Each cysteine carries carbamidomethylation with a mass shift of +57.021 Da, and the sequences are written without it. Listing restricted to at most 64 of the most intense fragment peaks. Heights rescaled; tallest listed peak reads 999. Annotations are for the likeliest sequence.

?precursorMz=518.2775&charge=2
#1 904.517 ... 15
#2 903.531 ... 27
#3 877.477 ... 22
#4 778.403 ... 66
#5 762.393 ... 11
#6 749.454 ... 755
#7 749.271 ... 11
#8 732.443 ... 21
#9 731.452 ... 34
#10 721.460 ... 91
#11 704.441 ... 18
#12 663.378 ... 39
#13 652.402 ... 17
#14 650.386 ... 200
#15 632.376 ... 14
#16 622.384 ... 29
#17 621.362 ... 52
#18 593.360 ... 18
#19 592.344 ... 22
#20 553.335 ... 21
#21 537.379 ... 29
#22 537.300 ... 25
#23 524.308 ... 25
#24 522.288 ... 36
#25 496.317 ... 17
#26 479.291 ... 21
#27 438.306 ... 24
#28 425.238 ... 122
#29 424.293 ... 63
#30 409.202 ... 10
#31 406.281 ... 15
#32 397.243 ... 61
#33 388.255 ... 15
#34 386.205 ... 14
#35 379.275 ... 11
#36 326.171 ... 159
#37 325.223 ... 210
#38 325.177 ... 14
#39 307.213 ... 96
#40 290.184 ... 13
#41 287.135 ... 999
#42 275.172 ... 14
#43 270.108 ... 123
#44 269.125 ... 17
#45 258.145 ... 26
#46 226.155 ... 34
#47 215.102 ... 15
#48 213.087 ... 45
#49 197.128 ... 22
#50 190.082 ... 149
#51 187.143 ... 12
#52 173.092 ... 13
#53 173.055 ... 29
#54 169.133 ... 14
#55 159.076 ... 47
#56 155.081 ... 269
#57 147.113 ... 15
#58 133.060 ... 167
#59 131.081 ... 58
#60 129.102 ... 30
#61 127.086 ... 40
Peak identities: 147.113 = y1 +K | 275.172 = y2 +Q | 388.255 = y3 +L | 592.344 = y5 +GF | 663.378 = y6 +A | 778.403 = y7 +D | 877.477 = y8 +V | 159.076 = b2 +SA | 258.145 = b3 +V | 129.102 = y1-H2O | 131.081 = a2
Best hit: SAVDAGFLQK (prob. 90%)
Mods: none; Precursor error: +0.8 ppm; Intensity explained: 8%; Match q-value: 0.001; Protein match: Dopamine beta-hydroxylase (DBH, P09172); Residues: 505-514; Taxon: Homo sapiens; Neutral mass: 1034.540 Da

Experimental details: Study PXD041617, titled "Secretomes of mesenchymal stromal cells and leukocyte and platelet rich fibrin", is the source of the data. The sample under study is from Homo sapiens. The protease here was trypsin. MS/MS on LTQ Orbitrap Elite, fragmentation by HCD.